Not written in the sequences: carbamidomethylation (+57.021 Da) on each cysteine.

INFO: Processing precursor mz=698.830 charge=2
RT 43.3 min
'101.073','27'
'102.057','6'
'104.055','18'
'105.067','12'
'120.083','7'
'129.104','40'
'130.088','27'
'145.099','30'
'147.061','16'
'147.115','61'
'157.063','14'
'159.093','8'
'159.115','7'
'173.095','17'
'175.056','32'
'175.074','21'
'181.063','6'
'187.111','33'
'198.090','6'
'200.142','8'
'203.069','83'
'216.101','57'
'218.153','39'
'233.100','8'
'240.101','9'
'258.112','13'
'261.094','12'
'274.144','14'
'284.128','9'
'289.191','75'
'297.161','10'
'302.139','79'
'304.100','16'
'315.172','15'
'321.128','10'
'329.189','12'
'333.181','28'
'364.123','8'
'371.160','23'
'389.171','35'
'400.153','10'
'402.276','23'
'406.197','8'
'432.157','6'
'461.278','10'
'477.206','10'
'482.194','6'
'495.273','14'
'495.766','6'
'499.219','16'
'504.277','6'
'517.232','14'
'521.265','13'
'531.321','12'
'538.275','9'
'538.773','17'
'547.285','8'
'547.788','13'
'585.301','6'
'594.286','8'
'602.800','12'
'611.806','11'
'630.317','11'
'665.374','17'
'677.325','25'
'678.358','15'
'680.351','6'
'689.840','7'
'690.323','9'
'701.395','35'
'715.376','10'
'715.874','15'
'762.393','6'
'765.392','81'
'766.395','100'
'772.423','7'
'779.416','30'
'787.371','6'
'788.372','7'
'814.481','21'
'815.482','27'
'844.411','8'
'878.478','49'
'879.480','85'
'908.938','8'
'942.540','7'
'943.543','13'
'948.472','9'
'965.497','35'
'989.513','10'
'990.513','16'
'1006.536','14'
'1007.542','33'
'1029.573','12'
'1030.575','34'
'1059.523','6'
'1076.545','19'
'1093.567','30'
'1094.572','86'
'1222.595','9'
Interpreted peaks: 147.12 (y1), 333.18 (y3), 461.28 (y4), 665.37 (y6), 779.42 (y7), 965.50 (y8), 1093.57 (y9), 547.29 (y9 2+), 1222.60 (y10), 611.81 (y10 2+), 175.06 (b1), 304.10 (b2), 432.16 (b3), 129.10 (y1-H2O), 130.09 (y1-NH3), 315.17 (y3-H2O), 762.39 (y7-NH3), 948.47 (y8-NH3), 538.28 (y9-H2O 2+), 538.77 (y9-NH3 2+), 602.80 (y10-H2O 2+), 147.06 (a1), 101.07 (imm(Q)), 102.06 (imm(E)), 104.06 (imm(M)), 120.08 (imm(F)), 159.09 (imm(W))
Leading candidate: [Carbamyl]-MEQWNGFKGEK - 85%
Calculated mass: 1395.6241 Da
Source protein: Formate acetyltransferase (pflB, A0AAW8RFT6)
Neutral mass: 1395.645 Da
Order not shown by the fragments: G6-F7, G9-E10

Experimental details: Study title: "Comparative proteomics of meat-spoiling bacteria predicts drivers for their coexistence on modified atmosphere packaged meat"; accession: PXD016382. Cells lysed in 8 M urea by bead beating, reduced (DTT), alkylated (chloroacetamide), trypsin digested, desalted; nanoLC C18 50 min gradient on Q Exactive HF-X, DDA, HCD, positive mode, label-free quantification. The sample: material: bacterial cells; medium: meat simulation medium; time: exponential growth phase. Protease: trypsin. The spectra come from Q Exactive HF-X, and fragmentation was by HCD.